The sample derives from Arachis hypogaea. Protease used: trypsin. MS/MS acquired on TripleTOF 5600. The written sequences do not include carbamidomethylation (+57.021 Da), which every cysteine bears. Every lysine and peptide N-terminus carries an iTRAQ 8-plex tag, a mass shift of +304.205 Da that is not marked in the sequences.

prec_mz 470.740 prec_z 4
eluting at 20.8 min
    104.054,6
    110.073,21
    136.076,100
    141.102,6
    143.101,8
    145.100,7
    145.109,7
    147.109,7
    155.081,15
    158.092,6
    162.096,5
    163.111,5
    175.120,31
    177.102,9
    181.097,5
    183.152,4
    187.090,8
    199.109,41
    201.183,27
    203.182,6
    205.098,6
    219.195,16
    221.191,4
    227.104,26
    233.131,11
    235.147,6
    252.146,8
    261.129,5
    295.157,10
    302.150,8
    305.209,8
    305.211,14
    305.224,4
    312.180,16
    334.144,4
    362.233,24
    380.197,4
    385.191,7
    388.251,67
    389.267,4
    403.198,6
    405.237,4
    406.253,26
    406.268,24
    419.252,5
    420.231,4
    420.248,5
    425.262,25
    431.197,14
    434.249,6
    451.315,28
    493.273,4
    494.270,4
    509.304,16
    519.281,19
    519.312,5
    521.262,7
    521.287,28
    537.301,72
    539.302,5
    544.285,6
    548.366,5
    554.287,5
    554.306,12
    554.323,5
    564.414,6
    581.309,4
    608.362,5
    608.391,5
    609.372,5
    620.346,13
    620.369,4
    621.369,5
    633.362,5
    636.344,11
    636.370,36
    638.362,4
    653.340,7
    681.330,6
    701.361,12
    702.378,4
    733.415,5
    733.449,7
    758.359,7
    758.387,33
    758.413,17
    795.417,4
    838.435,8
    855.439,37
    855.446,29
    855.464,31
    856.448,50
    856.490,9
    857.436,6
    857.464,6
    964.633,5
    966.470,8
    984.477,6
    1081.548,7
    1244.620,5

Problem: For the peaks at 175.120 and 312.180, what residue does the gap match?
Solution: Measured gap 137.060 versus residue mass 137.059: a match to histidine (H).

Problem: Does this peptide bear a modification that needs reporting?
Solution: No, none.

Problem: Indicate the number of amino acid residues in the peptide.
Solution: Its length is 13 residues.

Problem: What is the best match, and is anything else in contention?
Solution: TMVYPEPGFELHR (firm)

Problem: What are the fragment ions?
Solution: y1 175.120, y2 312.180, y3 425.262, y4 554.306, y5 701.361, y6 758.387, y7 855.446, y8 984.477, y9 1081.548, y10 1244.620, b1 406.268, b2 537.301, b3 636.370, y1-NH3 158.092, y2-NH3 295.157, y7-NH3 838.435, y8-H2O 966.470, b2-H2O 519.281, a2 509.304, PGF internal 302.150, immonium M 104.054, immonium H 110.073, immonium Y 136.076, tag ion 305.211

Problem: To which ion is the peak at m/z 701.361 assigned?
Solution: What appears at m/z 701.361 is y5, namely the last 5 residues (FELHR), charge 1+.

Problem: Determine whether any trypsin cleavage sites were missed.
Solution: The peptide contains none.

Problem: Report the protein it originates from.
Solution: Delta(24)-sterol reductase (Ahy_B03g067855, A0A445A7Z2), residues 434 to 446.

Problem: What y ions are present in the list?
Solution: y1, y2, y3, y4, y5, y6, y7, y8, y9 and y10.